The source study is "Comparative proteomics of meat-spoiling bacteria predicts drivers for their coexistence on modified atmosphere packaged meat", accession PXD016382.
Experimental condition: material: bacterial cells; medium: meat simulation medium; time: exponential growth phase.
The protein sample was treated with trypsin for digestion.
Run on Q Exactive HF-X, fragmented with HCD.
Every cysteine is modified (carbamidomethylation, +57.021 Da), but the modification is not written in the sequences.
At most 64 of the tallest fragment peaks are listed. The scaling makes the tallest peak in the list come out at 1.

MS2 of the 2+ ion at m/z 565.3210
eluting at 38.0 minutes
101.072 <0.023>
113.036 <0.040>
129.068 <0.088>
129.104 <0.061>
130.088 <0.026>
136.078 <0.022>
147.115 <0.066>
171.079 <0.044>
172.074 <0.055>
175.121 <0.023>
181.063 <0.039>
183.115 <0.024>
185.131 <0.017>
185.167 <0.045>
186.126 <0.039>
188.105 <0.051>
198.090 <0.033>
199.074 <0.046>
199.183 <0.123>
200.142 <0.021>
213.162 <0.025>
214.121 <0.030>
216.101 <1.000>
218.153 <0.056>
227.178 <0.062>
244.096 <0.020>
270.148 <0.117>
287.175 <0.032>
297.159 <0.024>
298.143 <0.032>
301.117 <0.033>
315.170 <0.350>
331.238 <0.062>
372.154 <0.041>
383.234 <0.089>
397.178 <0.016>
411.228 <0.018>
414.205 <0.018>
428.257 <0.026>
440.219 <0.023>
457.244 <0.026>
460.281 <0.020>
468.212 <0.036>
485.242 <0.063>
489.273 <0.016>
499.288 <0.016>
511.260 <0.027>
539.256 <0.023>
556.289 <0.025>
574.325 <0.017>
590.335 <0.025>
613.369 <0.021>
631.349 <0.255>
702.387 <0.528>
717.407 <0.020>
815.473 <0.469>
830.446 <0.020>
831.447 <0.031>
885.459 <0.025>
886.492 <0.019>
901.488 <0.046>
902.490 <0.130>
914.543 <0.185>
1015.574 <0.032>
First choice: TNVLAGNELAK
Certainty: near certain, 99%
Modified residues: none
Calculated monoisotopic mass: 1128.6139 Da
Error: +12.0 ppm
Share of listed intensity explained: 76%
Backbone bonds with an ion: 9 of 10
Marked peaks:
147.115  y1+
218.153  y2+
331.238  y3+
460.281  y4+
574.325  y5+
631.349  y6+
702.387  y7+
815.473  y8+
914.543  y9+
216.101  b2+
315.170  b3+
428.257  b4+
129.104  y1-H2O+
130.088  y1-NH3+
200.142  y2-H2O+
198.090  b2-H2O+
199.074  b2-NH3+
297.159  b3-H2O+
298.143  b3-NH3+
411.228  b4-NH3+
188.105  a2+
287.175  a3+
101.072  int. AG-CO
129.068  int. AG
172.074  int. GN
185.131  int. LA
185.167  int. VL-CO
186.126  int. NV-CO
213.162  int. VL
214.121  int. NV
244.096  int. NE
301.117  int. GNE
372.154  int. AGNE
414.205  int. GNEL